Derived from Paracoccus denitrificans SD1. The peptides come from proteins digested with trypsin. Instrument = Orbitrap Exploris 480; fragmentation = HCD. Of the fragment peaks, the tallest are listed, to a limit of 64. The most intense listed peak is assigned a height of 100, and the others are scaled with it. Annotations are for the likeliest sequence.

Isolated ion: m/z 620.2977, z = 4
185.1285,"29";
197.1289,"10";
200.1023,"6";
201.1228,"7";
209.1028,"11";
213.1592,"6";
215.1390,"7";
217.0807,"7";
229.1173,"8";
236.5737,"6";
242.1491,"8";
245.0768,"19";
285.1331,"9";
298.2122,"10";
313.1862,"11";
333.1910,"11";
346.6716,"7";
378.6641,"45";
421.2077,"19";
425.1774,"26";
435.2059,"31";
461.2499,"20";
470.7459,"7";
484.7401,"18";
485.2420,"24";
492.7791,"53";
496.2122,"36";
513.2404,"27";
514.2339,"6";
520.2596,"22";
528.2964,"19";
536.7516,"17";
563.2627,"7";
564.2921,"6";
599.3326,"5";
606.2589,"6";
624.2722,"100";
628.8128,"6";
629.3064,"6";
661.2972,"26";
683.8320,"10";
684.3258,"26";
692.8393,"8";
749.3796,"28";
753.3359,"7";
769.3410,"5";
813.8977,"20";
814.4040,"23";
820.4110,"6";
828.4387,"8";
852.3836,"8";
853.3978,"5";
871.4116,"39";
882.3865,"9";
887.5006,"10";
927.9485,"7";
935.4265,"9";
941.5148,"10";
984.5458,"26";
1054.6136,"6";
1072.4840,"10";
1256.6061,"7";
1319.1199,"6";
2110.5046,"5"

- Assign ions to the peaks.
  333.1910: y(2) +WK; 461.2499: y(4) +GA; 935.4265: y(8); 1072.4840: y(9) +H; 536.7516: y(9)++; 1256.6061: y(11) +AL; 628.8128: y(11)++; 692.8393: y(12)++ +Q; 749.3796: y(13)++ +I; 813.8977: y(14)++ +E; 871.4116: y(15)++ +D; 927.9485: y(16)++ +I; 209.1028: b(2) +HA; 425.1774: b(4) +TD; 496.2122: b(5) +A; 624.2722: b(6) +Q; 852.3836: b(8) +ID; 683.8320: y(12)-H2O++; 684.3258: y(12)-NH3++; 606.2589: b(6)-H2O; 185.1285: internal-AL; 200.1023: internal-AQ; 201.1228: internal-ID-CO; 217.0807: internal-TD; 229.1173: internal-ID; 242.1491: internal-QI; 245.0768: internal-DE; 313.1862: internal-AQI; 814.4040: y(14)++ M+1

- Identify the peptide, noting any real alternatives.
  - HATDAQIDEIQALHDEMVGAWK - 99%

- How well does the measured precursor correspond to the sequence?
  Calculated m/z 620.2984 implies an error of -1.1 ppm.

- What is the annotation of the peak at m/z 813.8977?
  That peak, m/z 813.8977, is y(14)++: the last 14 residues (EIQALHDEMVGAWK), charge 2+.

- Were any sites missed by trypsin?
  Count: 0.

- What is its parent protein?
  Transcriptional regulator, GntR family (Pden_3389, A1B7G8), residues 103 to 124.